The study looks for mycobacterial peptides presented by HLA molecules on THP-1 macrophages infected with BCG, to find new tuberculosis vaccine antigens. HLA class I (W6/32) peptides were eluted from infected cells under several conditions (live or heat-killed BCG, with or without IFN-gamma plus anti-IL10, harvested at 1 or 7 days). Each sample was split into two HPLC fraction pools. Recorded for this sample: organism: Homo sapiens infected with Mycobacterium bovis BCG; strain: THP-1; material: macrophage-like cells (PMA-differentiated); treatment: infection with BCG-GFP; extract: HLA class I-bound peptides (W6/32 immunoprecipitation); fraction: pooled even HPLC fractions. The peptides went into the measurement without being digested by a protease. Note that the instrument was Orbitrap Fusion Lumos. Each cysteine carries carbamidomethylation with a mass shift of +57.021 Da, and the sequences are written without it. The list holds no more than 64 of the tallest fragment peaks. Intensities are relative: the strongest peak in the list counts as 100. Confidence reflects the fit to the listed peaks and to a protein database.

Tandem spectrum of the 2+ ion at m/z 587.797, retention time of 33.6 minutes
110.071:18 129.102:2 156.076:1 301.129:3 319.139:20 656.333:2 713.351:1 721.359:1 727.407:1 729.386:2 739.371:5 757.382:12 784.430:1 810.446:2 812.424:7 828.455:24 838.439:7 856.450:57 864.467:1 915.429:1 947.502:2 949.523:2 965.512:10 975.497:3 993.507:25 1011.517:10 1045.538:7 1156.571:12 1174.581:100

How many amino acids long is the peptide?
It contains 9 residues.

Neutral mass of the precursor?
The value is 1173.579 Da, the product of (m/z − 1.00728) and 2.

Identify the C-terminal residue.
Y = tyrosine.

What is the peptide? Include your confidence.
ELREQTVHY, 99%

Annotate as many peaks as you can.
| m/z | ion |
|---|---|
| 319.139 | y2 |
| 1045.538 | y8 |
| 656.333 | b5 |
| 757.382 | b6 |
| 856.450 | b7 |
| 993.507 | b8 |
| 301.129 | y2-H2O |
| 915.429 | y7-NH3 |
| 739.371 | b6-H2O |
| 838.439 | b7-H2O |
| 975.497 | b8-H2O |
| 729.386 | a6 |
| 828.455 | a7 |
| 965.512 | a8 |
| 1174.581 | prec |
| 110.071 | immonium H |

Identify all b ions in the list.
b5, b6, b7 and b8.

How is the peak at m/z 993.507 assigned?
That peak, m/z 993.507, is b8: the first 8 residues (ELREQTVH), charge 1+.

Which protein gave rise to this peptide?
OTU domain-containing protein 1 (OTUD1, Q5VV17, Homo sapiens), residues 338 to 346.

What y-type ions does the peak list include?
y2 and y8.